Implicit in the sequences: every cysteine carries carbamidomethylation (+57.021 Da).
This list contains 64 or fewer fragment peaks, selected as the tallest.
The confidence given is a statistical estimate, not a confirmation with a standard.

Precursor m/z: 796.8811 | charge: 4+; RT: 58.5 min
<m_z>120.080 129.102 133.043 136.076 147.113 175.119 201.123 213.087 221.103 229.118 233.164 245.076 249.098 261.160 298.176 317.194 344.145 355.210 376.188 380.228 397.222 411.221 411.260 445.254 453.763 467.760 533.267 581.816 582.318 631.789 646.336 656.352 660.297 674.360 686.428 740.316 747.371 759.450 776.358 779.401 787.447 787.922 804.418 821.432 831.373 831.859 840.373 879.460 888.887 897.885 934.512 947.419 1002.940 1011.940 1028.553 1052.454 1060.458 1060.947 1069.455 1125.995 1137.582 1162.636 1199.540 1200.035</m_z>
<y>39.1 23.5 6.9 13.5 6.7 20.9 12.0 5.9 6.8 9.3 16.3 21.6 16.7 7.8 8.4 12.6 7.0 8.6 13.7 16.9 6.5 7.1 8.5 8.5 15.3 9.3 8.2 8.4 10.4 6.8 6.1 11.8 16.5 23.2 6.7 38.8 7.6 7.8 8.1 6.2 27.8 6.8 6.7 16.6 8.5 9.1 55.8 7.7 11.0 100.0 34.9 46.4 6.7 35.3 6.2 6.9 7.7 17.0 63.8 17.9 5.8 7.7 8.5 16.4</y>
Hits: {"[Gln->pyro-Glu]-QHKPSIIFIDEVDSLCGSRNENESEAAR": "99%"}
Chemical formula: C133H210N40O49S
Calculated monoisotopic mass: 3183.4891 Da
Error: +1.9 ppm
Matched intensity: 81%
Source protein: Vacuolar protein sorting-associated protein 4A (VPS4A, Q9UN37)
Position in protein: 218-245
Neutral mass: 3183.495 Da
Residues whose order the peaks leave open: Q1-H2, K3-I6, S14-L15, S18-E21, N22-E23, S24-E25
Peaks accounted for:
- y1, 175.119
- y3, 317.194
- y5, 533.267
- y7, 776.358
- y11 2+, 631.789
- y12 2+, 660.297
- y13 2+, 740.316
- y15 2+, 840.373
- y16 2+, 897.885
- y17 2+, 947.419
- y18 2+, 1011.940
- y19 2+, 1069.455
- y20 2+, 1125.995
- y21 2+, 1199.540
- b2, 249.098
- b6, 674.360
- b7, 787.447
- b8, 934.512
- b8 2+, 467.760
- b10 2+, 581.816
- b11 2+, 646.336
- y15-H2O 2+, 831.373
- y15-NH3 2+, 831.859
- y16-H2O 2+, 888.887
- y18-H2O 2+, 1002.940
- y19-H2O 2+, 1060.458
- y19-NH3 2+, 1060.947
- b6-H2O, 656.352
- a2, 221.103
- a7, 759.450
- int SI, 201.123
- int ID, 229.118
- int IF-CO, 233.164
- int DE, 245.076
- int IF, 261.160
- int PSI, 298.176
- int DEV, 344.145
- int FID, 376.188
- int PSII, 411.260
- imm(F), 120.080
- imm(C(cam)), 133.043
- b10 2+ 13C, 582.318
- y21 2+ 13C, 1200.035

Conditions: The sample material stems from Homo sapiens. Sample conditions: clinical group: histologically normal; time: fetal; material: ovary; extract: basic reversed-phase peptide fractionation; method: basic reversed-phase fractionation, LTQ Orbitrap Elite; fraction: 23. Enzyme used for proteolysis: trypsin. The experiment used HCD for fragmentation.